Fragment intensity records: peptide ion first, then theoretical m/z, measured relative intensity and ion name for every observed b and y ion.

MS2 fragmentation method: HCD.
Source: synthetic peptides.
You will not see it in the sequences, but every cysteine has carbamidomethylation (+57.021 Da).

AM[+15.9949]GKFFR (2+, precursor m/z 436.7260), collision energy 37
  175.119, 65 "y1"
  219.080, 6 "b2"
  299.179, 6 "y4++"
  322.187, 21 "y2"
  327.690, 14 "y5++"
  401.207, 7 "y6++"
  469.256, 76 "y3"
  597.351, 15 "y4"
  654.372, 100 "y5"

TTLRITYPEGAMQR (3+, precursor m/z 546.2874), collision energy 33
  175.119, 10 "y1"
  203.103, 7 "b2"
  217.613, 1 "y3++"
  303.178, 5 "y2"
  343.713, 3 "b6++"
  394.690, 61 "y7++"
  425.245, 1 "b7++"
  434.218, 12 "y3"
  472.288, 8 "b4"
  473.771, 1 "b8++"
  476.221, 2 "y8++"
  505.255, 8 "y4"
  562.277, 100 "y5"
  585.372, 6 "b5"
  661.338, 4 "y11++"
  686.420, 36 "b6"
  691.319, 53 "y6"
  717.880, 25 "y12++"
  768.404, 6 "y13++"
  788.372, 64 "y7"
  849.483, 64 "b7"
  951.435, 4 "y8"
  1075.578, 2 "b9"
  1132.600, 1 "b10"

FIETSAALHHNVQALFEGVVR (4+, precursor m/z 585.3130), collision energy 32
  175.119, 16 "y1"
  187.132, 1 "y3++"
  261.160, 29 "b2"
  274.187, 9 "y2"
  280.164, 1 "y5++"
  353.698, 6 "y6++"
  373.256, 5 "y3"
  390.202, 6 "b3"
  407.872, 1 "b11+++"
  410.240, 1 "y7++"
  430.277, 81 "y4"
  440.895, 1 "b12+++"
  483.581, 9 "b13+++"
  491.250, 2 "b4"
  507.260, 5 "b14+++"
  559.320, 72 "y5"
  559.322, 72 "y10++"
  578.282, 2 "b5"
  611.304, 17 "b11++"
  649.319, 1 "b6"
  650.350, 1 "y18+++"
  660.838, 19 "b12++"
  684.873, 3 "y12++"
  706.388, 100 "y6"
  720.356, 2 "b7"
  724.868, 41 "b13++"
  753.402, 5 "y13++"
  760.386, 51 "b14++"
  809.944, 2 "y14++"
  816.928, 7 "b15++"
  819.472, 20 "y7"
  833.440, 1 "b8"
  845.463, 4 "y15++"
  880.981, 3 "y16++"
  890.509, 22 "y8"
  924.497, 7 "y17++"
  970.499, 1 "b9"
  975.021, 3 "y18++"
  1018.568, 9 "y9"
  1117.636, 2 "y10"
  1221.601, 1 "b11"
  1231.679, 2 "y11"
  1320.670, 2 "b12"
  1368.738, 2 "y12"

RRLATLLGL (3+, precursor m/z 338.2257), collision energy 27
  132.102, 100 "y1"
  189.123, 31 "y2"
  299.693, 42 "b5++"
  356.235, 72 "b6++"
  412.777, 31 "b7++"
  441.288, 57 "b8++"
  598.378, 5 "b5"
  711.462, 20 "b6"

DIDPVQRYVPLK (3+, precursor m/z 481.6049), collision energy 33
  147.113, 31 "y1"
  229.118, 23 "b2"
  260.197, 5 "y2"
  344.145, 4 "b3"
  357.250, 43 "y3"
  388.245, 1 "y6++"
  452.274, 3 "y7++"
  456.318, 2 "y4"
  501.808, 4 "y8++"
  550.335, 100 "y9++"
  607.848, 56 "y10++"
  619.381, 1 "y5"
  664.390, 1 "y11++"
  775.482, 1 "y6"
  903.541, 4 "y7"
  1002.609, 2 "y8"

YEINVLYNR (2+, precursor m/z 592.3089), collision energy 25
  175.119, 3 "y1"
  289.162, 9 "y2"
  293.113, 100 "b2"
  332.692, 1 "y5++"
  389.714, 1 "y6++"
  406.197, 13 "b3"
  446.256, 11 "y7++"
  452.225, 33 "y3"
  510.777, 1 "y8++"
  520.240, 10 "b4"
  565.309, 71 "y4"
  619.309, 13 "b5"
  664.378, 28 "y5"
  732.393, 3 "b6"
  778.421, 69 "y6"
  891.505, 74 "y7"
  895.456, 1 "b7"
  1020.547, 9 "y8"

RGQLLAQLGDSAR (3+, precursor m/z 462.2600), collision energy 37
  171.598, 1 "b3++"
  175.119, 26 "y1"
  228.140, 3 "b4++"
  246.156, 5 "y2"
  284.682, 7 "b5++"
  309.664, 1 "y6++"
  320.200, 3 "b6++"
  333.188, 67 "y3"
  342.188, 38 "b3"
  440.772, 1 "b8++"
  448.215, 14 "y4"
  455.272, 100 "b4"
  469.283, 1 "b9++"
  505.237, 100 "y5"
  568.357, 62 "b5"
  586.325, 1 "y11++"
  618.321, 53 "y6"
  639.394, 40 "b6"
  746.379, 12 "y7"
  767.452, 37 "b7"
  817.416, 12 "y8"
  930.500, 1 "y9"

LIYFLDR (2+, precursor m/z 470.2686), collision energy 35
  175.119, 29 "y1"
  227.175, 18 "b2"
  290.146, 3 "y2"
  403.230, 14 "y3"
  550.298, 26 "y4"
  713.362, 100 "y5"
  826.446, 11 "y6"

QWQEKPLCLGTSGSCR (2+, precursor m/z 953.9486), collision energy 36
  175.119, 6 "y1"
  315.145, 12 "b2"
  335.150, 2 "y2"
  443.204, 7 "b3"
  479.203, 2 "y4"
  566.235, 3 "y5"
  724.304, 11 "y7"
  837.388, 9 "y8"
  997.419, 15 "y9"
  1110.503, 6 "y10"
  1207.556, 100 "y11"
  1335.651, 12 "y12"
  1464.693, 2 "y13"

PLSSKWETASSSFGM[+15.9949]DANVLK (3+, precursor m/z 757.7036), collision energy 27
  147.113, 24 "y1"
  211.144, 36 "b2"
  260.197, 29 "y2"
  298.176, 10 "b3"
  359.265, 7 "y3"
  385.208, 2 "b4"
  403.707, 2 "y7++"
  414.716, 4 "b7++"
  432.218, 5 "y8++"
  465.240, 10 "b8++"
  473.308, 13 "y4"
  500.759, 12 "b9++"
  505.752, 32 "y9++"
  513.303, 8 "b5"
  549.268, 13 "y10++"
  587.791, 10 "b11++"
  592.784, 7 "y11++"
  631.307, 10 "b12++"
  636.300, 5 "y12++"
  659.372, 22 "y6"
  671.819, 4 "y13++"
  699.382, 4 "b6"
  704.841, 3 "b13++"
  733.352, 4 "b14++"
  806.408, 22 "y7"
  828.425, 14 "b7"
  863.429, 100 "y8"
  929.473, 9 "b8"
  1000.510, 17 "b9"
  1006.457, 7 "b19++"
  1010.498, 44 "y9"
  1030.983, 31 "y19++"
  1087.525, 16 "y20++"
  1087.542, 16 "b10"
  1097.530, 25 "y10"
  1174.574, 5 "b11"
  1184.562, 17 "y11"
  1261.606, 9 "b12"
  1271.594, 17 "y12"
  1342.631, 5 "y13"
  1408.674, 3 "b13"

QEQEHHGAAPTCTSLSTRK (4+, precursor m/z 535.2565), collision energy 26
  147.113, 2 "y1"
  246.150, 8 "y4++"
  258.108, 14 "b2"
  302.692, 15 "y5++"
  346.208, 20 "y6++"
  384.201, 2 "y10+++"
  386.167, 14 "b3"
  395.167, 6 "b6++"
  396.179, 7 "b11+++"
  396.732, 15 "y7++"
  404.262, 16 "y3"
  476.748, 8 "y8++"
  491.294, 100 "y4"
  494.715, 11 "b9++"
  496.253, 43 "y14+++"
  541.939, 27 "y15+++"
  575.798, 27 "y10++"
  584.953, 21 "y16+++"
  593.765, 25 "b11++"
  604.378, 67 "y5"
  611.316, 14 "y11++"
  627.639, 42 "y17+++"
  646.835, 8 "y12++"
  664.638, 11 "b18+++"
  670.653, 21 "y18+++"
  673.781, 10 "b12++"
  675.346, 39 "y13++"
  691.410, 65 "y6"
  724.305, 3 "b13++"
  743.875, 3 "y14++"
  767.821, 8 "b14++"
  792.457, 34 "y7"
  952.488, 2 "y8"